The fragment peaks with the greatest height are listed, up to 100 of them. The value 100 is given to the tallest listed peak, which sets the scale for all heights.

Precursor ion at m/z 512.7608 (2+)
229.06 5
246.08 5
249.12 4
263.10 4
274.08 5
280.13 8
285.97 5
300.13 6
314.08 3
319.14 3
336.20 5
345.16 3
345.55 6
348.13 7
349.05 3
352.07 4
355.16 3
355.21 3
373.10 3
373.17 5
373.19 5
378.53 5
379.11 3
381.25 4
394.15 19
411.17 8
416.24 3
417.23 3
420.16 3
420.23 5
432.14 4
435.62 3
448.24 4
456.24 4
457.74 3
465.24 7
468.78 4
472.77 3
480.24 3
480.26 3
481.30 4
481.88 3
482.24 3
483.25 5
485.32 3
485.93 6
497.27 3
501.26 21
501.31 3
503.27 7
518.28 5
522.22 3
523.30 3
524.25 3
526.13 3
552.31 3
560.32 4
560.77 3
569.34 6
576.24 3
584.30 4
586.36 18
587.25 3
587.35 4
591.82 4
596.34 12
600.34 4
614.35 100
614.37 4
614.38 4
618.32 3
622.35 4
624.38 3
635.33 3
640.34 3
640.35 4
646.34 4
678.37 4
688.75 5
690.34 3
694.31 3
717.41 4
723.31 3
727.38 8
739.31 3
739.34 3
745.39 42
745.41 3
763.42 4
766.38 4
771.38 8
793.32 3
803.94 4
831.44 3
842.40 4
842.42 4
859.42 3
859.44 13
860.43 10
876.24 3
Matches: {"DEKKLMNF": 0.99}
Modifications: none; Formula: C45H73N11O14S; Calculated mass: 1023.5059 Da; Matched intensity: 47%; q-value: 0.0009; Protein match: Intraflagellar transport protein 56 (Ift56, Q8BS45); Position in protein: 136-143; Measured neutral mass: 1023.507 Da; Order not shown by the fragments: D1-K3
Identified fragments:
280.13 → y(2)
411.17 → y(3)
524.25 → y(4)
373.17 → b(3)
501.26 → b(4)
614.35 → b(5)
745.39 → b(6)
859.44 → b(7)
263.10 → y(2)-NH3
394.15 → y(3)-NH3
763.42 → y(6)-NH3
355.16 → b(3)-H2O
483.25 → b(4)-H2O
596.34 → b(5)-H2O
727.38 → b(6)-H2O
842.40 → b(7)-NH3
586.36 → a(5)
831.44 → a(7)

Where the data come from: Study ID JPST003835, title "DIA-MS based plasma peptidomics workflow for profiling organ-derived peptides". Source organism: Mus musculus. The sample: material: plasma; extract: endogenous peptide extract. Digestion: none; peptides measured without protease treatment. The measurements were made on timsTOF HT.